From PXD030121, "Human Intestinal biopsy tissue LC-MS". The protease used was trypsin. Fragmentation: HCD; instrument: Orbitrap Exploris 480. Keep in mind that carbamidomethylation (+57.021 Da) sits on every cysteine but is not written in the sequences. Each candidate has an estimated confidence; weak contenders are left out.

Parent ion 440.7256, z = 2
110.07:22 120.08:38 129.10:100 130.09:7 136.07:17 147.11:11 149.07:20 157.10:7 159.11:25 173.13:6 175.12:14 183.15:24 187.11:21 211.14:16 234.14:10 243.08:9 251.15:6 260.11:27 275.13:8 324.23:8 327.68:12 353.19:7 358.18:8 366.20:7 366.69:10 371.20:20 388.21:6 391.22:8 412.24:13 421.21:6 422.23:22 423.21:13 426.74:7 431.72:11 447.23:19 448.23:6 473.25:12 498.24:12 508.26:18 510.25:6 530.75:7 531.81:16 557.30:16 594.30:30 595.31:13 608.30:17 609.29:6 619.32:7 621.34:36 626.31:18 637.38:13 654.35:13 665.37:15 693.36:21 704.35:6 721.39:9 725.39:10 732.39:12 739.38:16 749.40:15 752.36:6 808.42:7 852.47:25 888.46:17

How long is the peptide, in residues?
It has 7 residues.

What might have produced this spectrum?
MQLHHSK
Conf.: firm

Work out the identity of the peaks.
110.07 = imm H | 129.10 = y1-H2O+ | 130.09 = y1-NH3+ | 147.11 = y1+ | 234.14 = y2+ | 243.08 = b2-NH3+ | 260.11 = b2+ | 353.19 = y3-H2O+ | 366.20 = y6-H2O++ | 366.69 = y6-NH3++ | 371.20 = y3+ | 388.21 = int. LHH | 431.72 = p-H2O++ | 508.26 = y4+ | 510.25 = b4+ | 621.34 = y5+ | 749.40 = y6+

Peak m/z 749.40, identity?
m/z 749.40 is labelled y6+, which refers to the last 6 residues (QLHHSK), charge 1+.

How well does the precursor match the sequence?
The m/z calculates to 440.7265, so the error is -2.1 ppm.